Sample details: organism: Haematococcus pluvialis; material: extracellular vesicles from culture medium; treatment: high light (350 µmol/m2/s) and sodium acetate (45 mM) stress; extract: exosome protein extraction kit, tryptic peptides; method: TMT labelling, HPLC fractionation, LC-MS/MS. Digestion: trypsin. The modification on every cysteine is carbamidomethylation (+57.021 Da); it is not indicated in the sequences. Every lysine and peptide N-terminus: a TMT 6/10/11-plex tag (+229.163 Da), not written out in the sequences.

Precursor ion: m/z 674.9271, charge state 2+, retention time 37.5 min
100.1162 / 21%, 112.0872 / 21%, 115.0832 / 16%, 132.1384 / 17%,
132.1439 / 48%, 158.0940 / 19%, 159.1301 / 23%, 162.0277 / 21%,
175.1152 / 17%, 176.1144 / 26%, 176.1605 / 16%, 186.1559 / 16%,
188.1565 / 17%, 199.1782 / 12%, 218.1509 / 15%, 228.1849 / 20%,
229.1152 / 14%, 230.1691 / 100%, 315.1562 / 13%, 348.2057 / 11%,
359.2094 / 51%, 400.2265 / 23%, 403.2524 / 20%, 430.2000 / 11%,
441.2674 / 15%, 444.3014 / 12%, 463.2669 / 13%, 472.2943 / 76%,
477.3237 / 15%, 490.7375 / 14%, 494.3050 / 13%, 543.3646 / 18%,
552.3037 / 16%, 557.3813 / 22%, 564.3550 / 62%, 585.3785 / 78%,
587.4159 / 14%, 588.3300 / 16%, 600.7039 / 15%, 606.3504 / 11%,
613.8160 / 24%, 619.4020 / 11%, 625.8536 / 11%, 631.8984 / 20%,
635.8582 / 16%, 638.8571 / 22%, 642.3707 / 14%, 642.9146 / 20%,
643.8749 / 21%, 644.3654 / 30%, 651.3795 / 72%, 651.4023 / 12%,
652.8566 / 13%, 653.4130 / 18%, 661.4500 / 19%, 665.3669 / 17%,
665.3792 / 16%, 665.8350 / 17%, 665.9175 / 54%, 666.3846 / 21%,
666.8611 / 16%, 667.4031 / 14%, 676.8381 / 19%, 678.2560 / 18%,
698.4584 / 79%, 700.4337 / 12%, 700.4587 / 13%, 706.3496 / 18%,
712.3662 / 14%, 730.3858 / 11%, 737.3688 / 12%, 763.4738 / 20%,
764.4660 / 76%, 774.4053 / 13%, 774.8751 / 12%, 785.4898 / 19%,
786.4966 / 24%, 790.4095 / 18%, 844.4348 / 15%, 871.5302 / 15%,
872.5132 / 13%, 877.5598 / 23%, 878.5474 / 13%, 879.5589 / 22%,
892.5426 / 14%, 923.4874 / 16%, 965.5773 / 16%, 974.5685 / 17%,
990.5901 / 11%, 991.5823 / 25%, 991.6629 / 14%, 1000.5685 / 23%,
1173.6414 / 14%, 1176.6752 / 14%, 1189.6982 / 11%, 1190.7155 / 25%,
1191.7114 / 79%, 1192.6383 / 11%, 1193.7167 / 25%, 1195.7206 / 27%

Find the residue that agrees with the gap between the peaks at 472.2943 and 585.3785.
The gap comes to 113.0842. The residue that fits is leucine or isoleucine (L/I), residue mass 113.0841.

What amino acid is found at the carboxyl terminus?
Lysine, written K.

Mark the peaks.
ion	m/z
y2 +TK	477.3237
y3 +S	564.3550
y4 +S	651.3795
y5 +L	764.4660
y6 +L	877.5598
b1 +E	359.2094
b2 +L	472.2943
b3 +L	585.3785
b4 +L	698.4584
b5 +S	785.4898
b6 +S	872.5132
a2	444.3014
a3	557.3813
precursor-H2O++	665.9175
tag ion	230.1691

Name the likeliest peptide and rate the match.
1) ELLLSSTK	almost certain, 99%

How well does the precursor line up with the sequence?
Calc. m/z 674.9262, error +1.3 ppm.

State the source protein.
Chloride channel protein (HaLaN_11870, A0A699Z8T9, Haematococcus lacustris), residues 19 to 26.

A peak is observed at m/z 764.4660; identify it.
m/z 764.4660 = y5; the last 5 residues (LSSTK), charge 1+.